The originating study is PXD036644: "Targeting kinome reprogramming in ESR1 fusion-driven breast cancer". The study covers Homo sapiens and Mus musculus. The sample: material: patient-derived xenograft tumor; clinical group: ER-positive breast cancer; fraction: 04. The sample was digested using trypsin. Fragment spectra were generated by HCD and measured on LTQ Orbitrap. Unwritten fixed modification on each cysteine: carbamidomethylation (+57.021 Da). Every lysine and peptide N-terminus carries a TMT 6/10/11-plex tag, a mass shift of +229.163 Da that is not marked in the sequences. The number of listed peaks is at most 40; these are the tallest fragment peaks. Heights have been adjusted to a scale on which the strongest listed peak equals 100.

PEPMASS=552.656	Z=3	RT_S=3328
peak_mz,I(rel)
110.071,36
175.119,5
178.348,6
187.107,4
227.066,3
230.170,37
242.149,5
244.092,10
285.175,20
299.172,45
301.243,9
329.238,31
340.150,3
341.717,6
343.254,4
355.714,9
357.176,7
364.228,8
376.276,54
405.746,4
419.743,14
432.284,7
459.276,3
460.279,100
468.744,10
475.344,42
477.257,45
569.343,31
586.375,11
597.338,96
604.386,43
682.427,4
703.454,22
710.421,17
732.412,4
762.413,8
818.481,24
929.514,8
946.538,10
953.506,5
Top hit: VMHLQDVEVK (confident)
Molecular formula: C68[13C]8H128N16[15N]2O20S
Calculated mass: 1654.9482 Da
Source protein: E3 ubiquitin-protein ligase TRIM4 (TRIM4, Q9C037)
Position in protein: 174-183
Protein's organism: Homo sapiens
Residues the ladder does not order: none
Annotation: 376.276 y1 +K; 475.344 y2 +V; 604.386 y3 +E; 703.454 y4 +V; 818.481 y5 +D; 946.538 y6 +Q; 329.238 b1 +V; 460.279 b2 +M; 597.338 b3 +H; 299.172 b3++; 710.421 b4 +L; 355.714 b4++; 419.743 b5++ +Q; 953.506 b6 +D; 477.257 b6++; 586.375 y3-H2O; 929.514 y6-NH3; 468.744 b6-NH3++; 301.243 a1; 432.284 a2; 569.343 a3; 682.427 a4; 242.149 int. LQ; 244.092 int. QD; 357.176 int. LQD; 110.071 Imm-H; 230.170 whole tag